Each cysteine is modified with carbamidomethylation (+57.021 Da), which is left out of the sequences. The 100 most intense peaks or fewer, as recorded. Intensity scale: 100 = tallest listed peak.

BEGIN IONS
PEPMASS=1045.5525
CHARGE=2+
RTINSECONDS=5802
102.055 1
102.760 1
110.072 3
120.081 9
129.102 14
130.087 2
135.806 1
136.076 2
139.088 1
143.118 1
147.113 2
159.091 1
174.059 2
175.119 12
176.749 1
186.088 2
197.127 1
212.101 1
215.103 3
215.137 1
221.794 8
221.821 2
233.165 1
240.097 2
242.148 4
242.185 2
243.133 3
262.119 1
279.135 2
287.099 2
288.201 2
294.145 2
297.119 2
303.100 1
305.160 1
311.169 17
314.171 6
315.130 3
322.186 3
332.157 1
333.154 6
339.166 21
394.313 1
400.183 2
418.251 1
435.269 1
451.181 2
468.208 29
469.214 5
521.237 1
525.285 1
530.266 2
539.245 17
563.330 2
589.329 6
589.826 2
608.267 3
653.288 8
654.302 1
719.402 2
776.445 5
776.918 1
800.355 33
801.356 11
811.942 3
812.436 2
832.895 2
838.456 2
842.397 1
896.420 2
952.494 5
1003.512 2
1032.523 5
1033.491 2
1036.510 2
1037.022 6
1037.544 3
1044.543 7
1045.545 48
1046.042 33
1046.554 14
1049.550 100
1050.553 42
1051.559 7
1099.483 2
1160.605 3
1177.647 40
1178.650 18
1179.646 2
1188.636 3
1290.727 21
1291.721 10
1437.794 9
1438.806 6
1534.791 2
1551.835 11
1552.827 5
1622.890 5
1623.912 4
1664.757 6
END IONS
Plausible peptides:
1) (-17.03)-QNIEANFIKPNFQQLFR	probable, 90%
PTMs: cyclisation to pyroglutamate on the N-terminus
Elemental formula: C97H144N26O26
Error: +7.6 ppm
Bond coverage: 13 of 16
Observed mass: 2089.090 Da
Order not fixed by the main ion series: Q1-I3, F12-Q13
Ion assignments:
102.055	Imm-E
120.081	Imm-F
175.119	y1
186.088	AN internal
212.101	PN internal
215.137	IE-CO internal
242.148	QL internal
242.185	IK internal
243.133	IE internal
262.119	NF internal
297.119	EAN-H2O internal
305.160	y2-NH3
311.169	a3
314.171	IEA internal
315.130	EAN internal
322.186	y2
333.154	ANF internal
339.166	b3
435.269	y3
451.181	b4-NH3
468.208	b4
469.214	b4 isotope
521.237	b5-H2O
539.245	b5
563.330	y4
589.329	y9++
589.826	y9++ isotope
653.288	b6
719.402	y11++
800.355	b7
801.356	b7 isotope
811.942	y13++
838.456	y6
896.420	b8-NH3
952.494	y7
1032.523	y8-NH3
1037.022	parent-NH3++
1045.545	parent++
1046.042	parent++ isotope
1049.550	y8
1050.553	y8 isotope
1051.559	y8 2nd isotope
1177.647	y9
1178.650	y9 isotope
1179.646	y9 2nd isotope
1290.727	y10
1291.721	y10 isotope
1437.794	y11
1438.806	y11 isotope
1551.835	y12
1552.827	y12 isotope
1622.890	y13

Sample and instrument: Sample origin: Homo sapiens. Digestion was done with trypsin. The data were collected using HCD fragmentation.